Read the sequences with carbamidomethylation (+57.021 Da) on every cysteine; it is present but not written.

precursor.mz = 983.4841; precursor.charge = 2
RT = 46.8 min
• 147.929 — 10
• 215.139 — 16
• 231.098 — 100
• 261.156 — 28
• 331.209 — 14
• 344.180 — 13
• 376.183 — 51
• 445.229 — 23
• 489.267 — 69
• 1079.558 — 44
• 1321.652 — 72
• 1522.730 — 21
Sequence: TEITAEGNASTTTTVIDNK - 90%
Mods: none | Elemental formula: C80H136N22O35 | Calculated mass: 1964.9538 Da | Precursor mass error: -0.1 ppm | Cleavages seen: 8 of 18 | Precursor neutral mass: 1964.954 Da | Residues the ladder does not order: T1-E2, A5-E6, G7-A9, S10-V15, N18-K19
Peak annotations: 215.14 is int. IT | 231.10 is b2 | 261.16 is y2 | 344.18 is b3 | 376.18 is y3 | 445.23 is b4 | 489.27 is y4 | 1079.56 is y10 | 1321.65 is y13

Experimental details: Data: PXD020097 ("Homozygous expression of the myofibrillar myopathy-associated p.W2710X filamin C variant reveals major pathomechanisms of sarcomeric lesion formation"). Species sampled: Mus musculus. Sample conditions: material: soleus muscle fiber sarcoplasm, laser-microdissected; extract: tryptic digest. The peptides come from proteins digested with trypsin. The experiment used Q Exactive as its mass spectrometer.